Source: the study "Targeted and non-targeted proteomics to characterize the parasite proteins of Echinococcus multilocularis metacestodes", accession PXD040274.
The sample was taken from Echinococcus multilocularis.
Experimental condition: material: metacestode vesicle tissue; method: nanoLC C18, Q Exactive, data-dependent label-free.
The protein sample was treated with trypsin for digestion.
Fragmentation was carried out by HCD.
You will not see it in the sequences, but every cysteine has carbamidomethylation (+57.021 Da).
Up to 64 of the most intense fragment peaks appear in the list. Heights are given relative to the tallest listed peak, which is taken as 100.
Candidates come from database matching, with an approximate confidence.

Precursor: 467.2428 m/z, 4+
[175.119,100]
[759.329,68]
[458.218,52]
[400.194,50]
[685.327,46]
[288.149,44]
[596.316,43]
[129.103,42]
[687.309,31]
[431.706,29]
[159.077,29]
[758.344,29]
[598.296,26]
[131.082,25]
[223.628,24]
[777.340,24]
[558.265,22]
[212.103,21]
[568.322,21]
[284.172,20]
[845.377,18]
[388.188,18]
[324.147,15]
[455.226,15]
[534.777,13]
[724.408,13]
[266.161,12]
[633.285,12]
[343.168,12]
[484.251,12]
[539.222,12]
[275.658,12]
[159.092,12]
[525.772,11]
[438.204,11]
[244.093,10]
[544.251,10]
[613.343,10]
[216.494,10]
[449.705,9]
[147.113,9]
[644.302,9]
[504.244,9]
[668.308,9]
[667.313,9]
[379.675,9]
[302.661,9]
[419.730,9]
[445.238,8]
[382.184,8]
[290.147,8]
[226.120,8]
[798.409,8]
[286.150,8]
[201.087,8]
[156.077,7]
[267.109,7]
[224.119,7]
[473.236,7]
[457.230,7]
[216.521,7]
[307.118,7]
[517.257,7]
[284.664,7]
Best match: ERNPVKNETLSGQEHK
Chance of being right: 99%
Formula: C77H128N26O28
Mass error: +1.6 ppm
Share of listed intensity explained: 33%
Cleavages seen: 11 of 15
Order not fixed by the main ion series: E1-R2, P4-V5, G12-E14
Fragment matches: 147.113 y1+, 284.172 y2+, 598.296 y5+, 685.327 y6+, 343.168 y6++, 798.409 y7+, 286.150 b2+, 400.194 b3+, 596.316 b5+, 724.408 b6+, 419.730 b7++, 484.251 b8++, 534.777 b9++, 129.103 y1-H2O+, 266.161 y2-H2O+, 667.313 y6-H2O+, 382.184 b3-H2O+, 290.147 b5-NH3++, 525.772 b9-H2O++, 568.322 a5+, 473.236 internal KNET